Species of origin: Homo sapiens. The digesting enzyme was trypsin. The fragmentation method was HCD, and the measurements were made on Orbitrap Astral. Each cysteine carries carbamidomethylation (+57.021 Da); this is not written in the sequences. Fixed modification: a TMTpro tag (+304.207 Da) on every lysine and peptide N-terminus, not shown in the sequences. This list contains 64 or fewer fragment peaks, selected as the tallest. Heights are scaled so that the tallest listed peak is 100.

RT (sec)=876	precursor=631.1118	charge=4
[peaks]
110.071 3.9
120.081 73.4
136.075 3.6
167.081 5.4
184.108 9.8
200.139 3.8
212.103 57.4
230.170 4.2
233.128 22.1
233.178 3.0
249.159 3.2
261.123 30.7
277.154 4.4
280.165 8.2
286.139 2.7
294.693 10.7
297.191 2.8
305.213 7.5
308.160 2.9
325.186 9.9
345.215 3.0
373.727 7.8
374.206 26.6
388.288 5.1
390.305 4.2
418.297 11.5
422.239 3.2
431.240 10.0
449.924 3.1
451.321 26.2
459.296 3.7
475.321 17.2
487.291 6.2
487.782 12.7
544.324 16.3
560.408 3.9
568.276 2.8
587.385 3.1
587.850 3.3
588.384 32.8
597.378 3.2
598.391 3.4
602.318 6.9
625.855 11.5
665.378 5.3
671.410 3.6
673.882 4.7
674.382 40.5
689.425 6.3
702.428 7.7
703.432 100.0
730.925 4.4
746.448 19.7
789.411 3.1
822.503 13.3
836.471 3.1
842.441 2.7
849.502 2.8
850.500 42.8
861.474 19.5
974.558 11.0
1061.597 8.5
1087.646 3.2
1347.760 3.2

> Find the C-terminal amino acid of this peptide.
That is lysine (K).

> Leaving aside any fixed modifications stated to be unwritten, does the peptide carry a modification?
The answer is no.

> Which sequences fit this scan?
1. LGLDFPNLPYLIDGTHK | 99%

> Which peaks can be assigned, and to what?
451.32,y1
294.69,y2^2
689.43,y3
345.22,y3^2
746.45,y4
373.73,y4^2
861.47,y5
431.24,y5^2
974.56,y6
487.78,y6^2
1087.65,y7
544.32,y7^2
625.86,y8^2
1347.76,y9
674.38,y9^2
449.92,y9^3
730.93,y10^2
836.47,y12^2
418.30,b1
475.32,b2
703.43,b4
850.50,b5
1061.60,b7
671.41,y3-H2O
422.24,y5-H2O^2
665.38,y9-H2O^2
390.31,a1
560.41,a3
822.50,a5
184.11,internal-PN-CO
212.10,internal-PN
233.13,internal-PY-CO
249.16,internal-YL-CO
261.12,internal-PY
277.15,internal-YL
286.14,internal-GLD
325.19,internal-PNL
374.21,internal-LPY
487.29,internal-LPYL
602.32,internal-PYLID
110.07,imm. H
120.08,imm. F
136.08,imm. Y
305.21,tag ion

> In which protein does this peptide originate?
Glutathione S-transferase Mu 2 (GSTM2, P28161), residues 53 to 69.

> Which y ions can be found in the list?
y1, y2, y3, y4, y5, y6, y7, y8, y9, y10 and y12.